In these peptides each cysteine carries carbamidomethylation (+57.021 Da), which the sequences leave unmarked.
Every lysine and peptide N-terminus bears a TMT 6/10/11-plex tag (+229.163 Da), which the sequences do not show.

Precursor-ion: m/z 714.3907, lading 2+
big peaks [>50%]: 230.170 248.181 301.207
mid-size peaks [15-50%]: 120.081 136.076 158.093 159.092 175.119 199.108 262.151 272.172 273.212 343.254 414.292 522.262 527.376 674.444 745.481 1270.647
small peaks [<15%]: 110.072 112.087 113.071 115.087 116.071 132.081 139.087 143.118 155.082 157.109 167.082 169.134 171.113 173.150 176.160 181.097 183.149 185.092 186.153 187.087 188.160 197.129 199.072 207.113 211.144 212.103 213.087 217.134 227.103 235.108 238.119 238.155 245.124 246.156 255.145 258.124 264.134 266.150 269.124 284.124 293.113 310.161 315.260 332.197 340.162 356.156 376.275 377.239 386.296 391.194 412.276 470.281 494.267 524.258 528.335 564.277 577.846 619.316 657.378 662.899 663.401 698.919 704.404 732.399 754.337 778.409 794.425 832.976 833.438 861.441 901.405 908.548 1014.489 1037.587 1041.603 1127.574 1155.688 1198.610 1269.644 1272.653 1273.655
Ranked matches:
  AILFAYEESR (confidence 99%)
Modified residues: only the fixed ones
Monoisotopic mass: 1426.7659 Da
Share of listed intensity explained: 46%
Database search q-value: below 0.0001
Neutral mass: 1426.767 Da
Residues the ladder does not order: none
Fragment matches: {"y1": 175.119, "y2": 262.151, "y3": 391.194, "y6": 754.337, "y7": 901.405, "y8": 1014.489, "y9": 1127.574, "b1": 301.207, "b2": 414.292, "b3": 527.376, "b4": 674.444, "b5": 745.481, "b6": 908.548, "b7": 1037.587, "y1-H2O": 157.109, "y1-NH3": 158.093, "y2-NH3": 245.124, "a1": 273.212, "a2": 386.296, "int LFA": 332.197, "Imm-R-NH3": 112.087, "Imm-F": 120.081, "Imm-Y": 136.076, "cleaved tag": 230.170}

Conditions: Sample organism: Synechococcus elongatus PCC 7942 = FACHB-805. The sample: strain: PCC 7942. The digesting enzyme was trypsin. Mass spectrometer used: Q Exactive HF.